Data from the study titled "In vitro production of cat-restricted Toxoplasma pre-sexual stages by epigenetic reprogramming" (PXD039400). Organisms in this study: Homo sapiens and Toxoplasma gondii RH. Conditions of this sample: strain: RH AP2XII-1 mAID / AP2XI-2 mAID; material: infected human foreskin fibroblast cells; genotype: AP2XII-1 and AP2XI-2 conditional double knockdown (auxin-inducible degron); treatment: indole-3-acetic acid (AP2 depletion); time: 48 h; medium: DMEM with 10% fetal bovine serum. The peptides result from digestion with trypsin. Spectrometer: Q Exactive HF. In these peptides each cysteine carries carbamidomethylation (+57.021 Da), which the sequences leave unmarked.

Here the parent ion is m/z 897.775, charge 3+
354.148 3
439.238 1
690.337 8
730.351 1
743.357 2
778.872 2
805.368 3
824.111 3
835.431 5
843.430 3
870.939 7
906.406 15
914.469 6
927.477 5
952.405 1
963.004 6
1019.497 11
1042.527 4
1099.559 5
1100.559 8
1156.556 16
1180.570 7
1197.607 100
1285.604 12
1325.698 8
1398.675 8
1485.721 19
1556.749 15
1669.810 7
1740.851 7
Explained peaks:
ion	m/z
y5	690.337
y6 +D	805.368
y7 +T	906.406
y8 +I	1019.497
y9 +H	1156.556
y10 +E	1285.604
y11 +L	1398.675
y12 +S	1485.721
y12^2+	743.357
y13 +A	1556.749
y13^2+	778.872
y14 +L	1669.810
y14^2+	835.431
y15 +A	1740.851
y15^2+	870.939
y16^2+ +I	927.477
y17^2+ +A	963.004
y20^2+ +DGT	1099.559
Top candidate: GTSTFDGTAIALASLEHITDNLQCR [0.99]
Formula: C113H183N33O41S; Calculated mass: 2690.2970 Da; Bonds covered: 14 of 24; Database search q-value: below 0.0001; Stretches of unproven order: G1-F5, D6-T8, N21-R25